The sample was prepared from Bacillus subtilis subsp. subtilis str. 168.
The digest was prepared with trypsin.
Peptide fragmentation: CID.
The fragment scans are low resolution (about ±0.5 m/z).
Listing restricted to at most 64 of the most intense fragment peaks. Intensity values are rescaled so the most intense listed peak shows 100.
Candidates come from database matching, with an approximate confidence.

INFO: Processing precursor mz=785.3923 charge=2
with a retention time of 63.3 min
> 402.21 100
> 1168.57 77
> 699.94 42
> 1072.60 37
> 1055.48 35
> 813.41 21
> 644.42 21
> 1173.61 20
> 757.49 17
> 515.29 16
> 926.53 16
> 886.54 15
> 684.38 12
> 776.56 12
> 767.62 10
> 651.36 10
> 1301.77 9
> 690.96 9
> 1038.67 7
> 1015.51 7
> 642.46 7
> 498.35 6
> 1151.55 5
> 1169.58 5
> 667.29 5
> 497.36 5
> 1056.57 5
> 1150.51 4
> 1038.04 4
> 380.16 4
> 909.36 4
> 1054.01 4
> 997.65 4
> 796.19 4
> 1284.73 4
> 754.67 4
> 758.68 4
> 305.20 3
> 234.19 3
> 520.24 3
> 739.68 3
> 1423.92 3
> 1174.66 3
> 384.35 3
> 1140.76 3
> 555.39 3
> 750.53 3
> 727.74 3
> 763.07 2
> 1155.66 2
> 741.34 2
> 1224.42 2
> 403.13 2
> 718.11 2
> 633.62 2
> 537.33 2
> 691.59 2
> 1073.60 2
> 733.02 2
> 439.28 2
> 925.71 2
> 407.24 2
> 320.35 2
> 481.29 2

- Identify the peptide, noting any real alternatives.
  1. (+57.02)-NPQTGEEIEIPASK - 85%
2. other - 15%

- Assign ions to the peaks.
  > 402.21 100 [y4]
> 1168.57 77 [b10]
> 699.94 42 [y13++]
> 1072.60 37 [y10]
> 1055.48 35 [b9]
> 813.41 21 [b7]
> 644.42 21 [y6]
> 1173.61 20 [y11]
> 757.49 17 [y7]
> 515.29 16 [y5]
> 926.53 16 [b8]
> 886.54 15 [y8]
> 684.38 12 [b6]
> 776.56 12 [precursor-H2O++]
> 767.62 10 [unassigned]
> 651.36 10 [y12++]
> 1301.77 9 [y12]
> 690.96 9 [y13-H2O++]
> 1038.67 7 [unassigned]
> 1015.51 7 [y9]
> 642.46 7 [unassigned]
> 498.35 6 [unassigned]
> 1151.55 5 [b10-NH3]
> 1169.58 5 [b10 isotope]
> 667.29 5 [b6-NH3]
> 497.36 5 [y5-H2O]
> 1056.57 5 [b9 isotope]
> 1150.51 4 [b10-H2O]
> 1038.04 4 [unassigned]
> 380.16 4 [b3-NH3]
> 909.36 4 [b8-NH3]
> 1054.01 4 [unassigned]
> 997.65 4 [y9-H2O]
> 796.19 4 [unassigned]
> 1284.73 4 [y12-NH3]
> 754.67 4 [unassigned]
> 758.68 4 [y7 isotope]
> 305.20 3 [y3]
> 234.19 3 [y2]
> 520.24 3 [unassigned]
> 739.68 3 [unassigned]
> 1423.92 3 [unassigned]
> 1174.66 3 [y11 isotope]
> 384.35 3 [y4-H2O]
> 1140.76 3 [unassigned]
> 555.39 3 [b5]
> 750.53 3 [unassigned]
> 727.74 3 [unassigned]
> 763.07 2 [unassigned]
> 1155.66 2 [y11-H2O]
> 741.34 2 [unassigned]
> 1224.42 2 [unassigned]
> 403.13 2 [y4 isotope]
> 718.11 2 [unassigned]
> 633.62 2 [unassigned]
> 537.33 2 [b5-H2O]
> 691.59 2 [unassigned]
> 1073.60 2 [y10 isotope]
> 733.02 2 [unassigned]
> 439.28 2 [unassigned]
> 925.71 2 [unassigned]
> 407.24 2 [unassigned]
> 320.35 2 [unassigned]
> 481.29 2 [b4-NH3]

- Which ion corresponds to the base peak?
  The peak at m/z 402.21 is assigned to y4, which represents the last 4 residues (PASK), charge 1+.

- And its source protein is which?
  DNA-binding protein HU 1 (hbs, P08821), residues 62 to 75.